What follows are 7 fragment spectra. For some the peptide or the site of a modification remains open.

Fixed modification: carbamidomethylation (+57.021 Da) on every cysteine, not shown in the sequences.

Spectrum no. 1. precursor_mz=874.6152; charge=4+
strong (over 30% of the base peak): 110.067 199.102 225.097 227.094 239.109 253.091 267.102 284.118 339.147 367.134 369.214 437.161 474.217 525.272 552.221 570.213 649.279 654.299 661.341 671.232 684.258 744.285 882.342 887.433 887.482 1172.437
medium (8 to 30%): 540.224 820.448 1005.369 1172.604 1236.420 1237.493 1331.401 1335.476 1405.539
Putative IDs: {"ESTHDNHSDSSTHEEM[Oxidation]DHSGSADVPEGLQESK": "about even"}
Measured neutral mass: 3494.432 Da
Fragment matches:
474.217	y4-NH3
570.213	b5
661.341	y6
684.258	b6
887.433	y8
1005.369	b9-H2O

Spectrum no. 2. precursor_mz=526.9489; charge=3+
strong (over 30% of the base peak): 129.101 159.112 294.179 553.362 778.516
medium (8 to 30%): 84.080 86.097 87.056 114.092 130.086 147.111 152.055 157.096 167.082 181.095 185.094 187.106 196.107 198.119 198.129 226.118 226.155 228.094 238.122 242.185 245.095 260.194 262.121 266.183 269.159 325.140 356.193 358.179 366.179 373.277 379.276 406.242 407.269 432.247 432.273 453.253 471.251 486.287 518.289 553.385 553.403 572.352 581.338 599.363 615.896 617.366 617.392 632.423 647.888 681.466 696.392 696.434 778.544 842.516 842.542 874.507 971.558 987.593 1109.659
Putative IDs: {"SVPS[Phospho]ASKPKPM[Oxidation]ILK": "about even", "SVPSAS[Phospho]KPKPM[Oxidation]ILK": "less likely", "S[Phospho]VPSASKPKPM[Oxidation]ILK": "less likely"}
The doubt is over which residue is modified.
Measured neutral mass: 1577.825 Da
Fragment matches (top candidate):
84.080	imm(K-NH3)
86.097	imm(L/I)
129.101	y1-H2O
130.086	y1-NH3
147.111	y1
159.112	a2
187.106	b2
242.185	y2-H2O
260.194	y2
358.179	PM[Oxidation]I internal
373.277	y3
553.362	y5-CH4SO
617.366	y5
778.516	y7-CH4SO
842.516	y7

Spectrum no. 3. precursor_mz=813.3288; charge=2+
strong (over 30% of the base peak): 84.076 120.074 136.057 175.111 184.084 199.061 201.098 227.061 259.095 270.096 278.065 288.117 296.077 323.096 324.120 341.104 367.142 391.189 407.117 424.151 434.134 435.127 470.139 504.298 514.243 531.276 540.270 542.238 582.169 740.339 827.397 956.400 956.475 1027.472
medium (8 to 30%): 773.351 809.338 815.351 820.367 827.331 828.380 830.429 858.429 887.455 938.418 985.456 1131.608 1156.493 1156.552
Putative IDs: {"[Gln->pyro-Glu]-QDNEEAESYWSER": "highly likely"}
Backbone bonds with an ion: 6 of 12; Measured neutral mass: 1624.643 Da
Fragment matches:
227.061	b2
323.096	b3-H2O
341.104	b3
391.189	y3
470.139	b4
582.169	b5-NH3
740.339	y5
809.338	y6-H2O
938.418	y7-H2O
956.400	y7
1156.493	y9

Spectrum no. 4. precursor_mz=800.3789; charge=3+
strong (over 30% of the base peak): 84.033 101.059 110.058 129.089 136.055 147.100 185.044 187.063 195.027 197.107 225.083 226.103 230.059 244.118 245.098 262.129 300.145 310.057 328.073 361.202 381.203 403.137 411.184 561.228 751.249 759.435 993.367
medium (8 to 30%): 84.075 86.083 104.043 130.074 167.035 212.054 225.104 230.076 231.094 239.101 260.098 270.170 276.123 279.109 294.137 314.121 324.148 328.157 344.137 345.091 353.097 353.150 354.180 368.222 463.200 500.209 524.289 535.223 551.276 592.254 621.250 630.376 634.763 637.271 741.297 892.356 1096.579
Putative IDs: {"DNDDATHSHQFMQIEGLVVDK": "highly likely"}
Backbone bonds with an ion: 5 of 20; Measured neutral mass: 2398.115 Da
Fragment matches:
230.076	b2
328.073	b3-NH3
361.202	y3
630.376	y6
759.435	y7
993.367	b9

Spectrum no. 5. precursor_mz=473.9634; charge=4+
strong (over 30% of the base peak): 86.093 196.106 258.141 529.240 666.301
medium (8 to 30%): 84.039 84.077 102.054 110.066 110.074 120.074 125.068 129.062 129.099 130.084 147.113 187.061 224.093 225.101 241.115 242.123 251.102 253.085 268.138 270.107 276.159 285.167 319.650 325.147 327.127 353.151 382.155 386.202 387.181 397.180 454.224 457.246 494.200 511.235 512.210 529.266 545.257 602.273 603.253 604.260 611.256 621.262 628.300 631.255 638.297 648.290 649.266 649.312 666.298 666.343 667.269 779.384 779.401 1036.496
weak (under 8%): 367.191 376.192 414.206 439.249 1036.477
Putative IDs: {"QREDHIAGEITS[Phospho]AEEK": "more likely than not", "QREDHIAGEIT[Phospho]SAEEK": "less likely"}
The doubt is over which residue is modified.
Measured neutral mass: 1891.824 Da
Fragment matches (top candidate):
102.054	imm(E)
147.113	y1
258.141	y2-H2O
268.138	b2-NH3
276.159	y2
285.167	b2
387.181	y3-H2O
397.180	b3-NH3
414.206	b3
454.224	b8²⁺
511.235	b4-H2O
512.210	b4-NH3
529.240	b4
545.257	y5-H3PO4
648.290	b5-H2O
649.266	b5-NH3
666.298	b5
779.384	b6
1036.477	b9

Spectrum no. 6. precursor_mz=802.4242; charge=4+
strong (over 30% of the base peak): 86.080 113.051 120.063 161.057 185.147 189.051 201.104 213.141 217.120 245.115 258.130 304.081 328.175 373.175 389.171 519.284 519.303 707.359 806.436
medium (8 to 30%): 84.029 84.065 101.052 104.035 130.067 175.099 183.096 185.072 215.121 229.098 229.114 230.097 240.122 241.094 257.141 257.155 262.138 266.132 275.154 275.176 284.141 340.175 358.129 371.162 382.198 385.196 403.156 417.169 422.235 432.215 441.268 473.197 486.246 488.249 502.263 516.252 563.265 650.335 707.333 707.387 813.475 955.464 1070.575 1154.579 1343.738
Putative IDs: {"GMDIVIVTTANTDEEARELLTQVGMPFQK": "highly likely"}
Backbone bonds with an ion: 7 of 28; Measured neutral mass: 3205.668 Da
Fragment matches:
275.176	y2
422.235	y3
502.263	y4-NH3
516.252	b5
519.284	y4
650.335	y5
707.359	y6
806.436	y7

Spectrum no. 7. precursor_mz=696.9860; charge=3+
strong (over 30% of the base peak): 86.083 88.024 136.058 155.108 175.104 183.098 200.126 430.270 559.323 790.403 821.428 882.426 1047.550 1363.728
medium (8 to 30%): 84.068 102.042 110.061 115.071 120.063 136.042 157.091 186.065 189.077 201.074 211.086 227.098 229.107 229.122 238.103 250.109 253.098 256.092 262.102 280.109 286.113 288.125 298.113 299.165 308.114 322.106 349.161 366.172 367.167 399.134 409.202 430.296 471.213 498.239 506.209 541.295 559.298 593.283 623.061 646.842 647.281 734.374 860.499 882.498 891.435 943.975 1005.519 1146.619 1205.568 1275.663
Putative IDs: {"NIS[Phospho]DSEAEVSRFDEAIAR": "highly likely"}
Backbone bonds with an ion: 5 of 17; Measured neutral mass: 2087.936 Da
Fragment matches:
115.071	y2-NH3²⁺
559.323	y5
646.842	y11²⁺
790.403	y14²⁺
821.428	y7
882.426	y16-H3PO4²⁺
1047.550	y9-NH3
1146.619	y10-NH3
1275.663	y11-NH3
1363.728	y12

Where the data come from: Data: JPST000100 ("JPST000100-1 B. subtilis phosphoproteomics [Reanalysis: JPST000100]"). Species of origin: Bacillus subtilis. The peptides come from proteins digested with trypsin. Mass spectrometer used: TripleTOF 5600.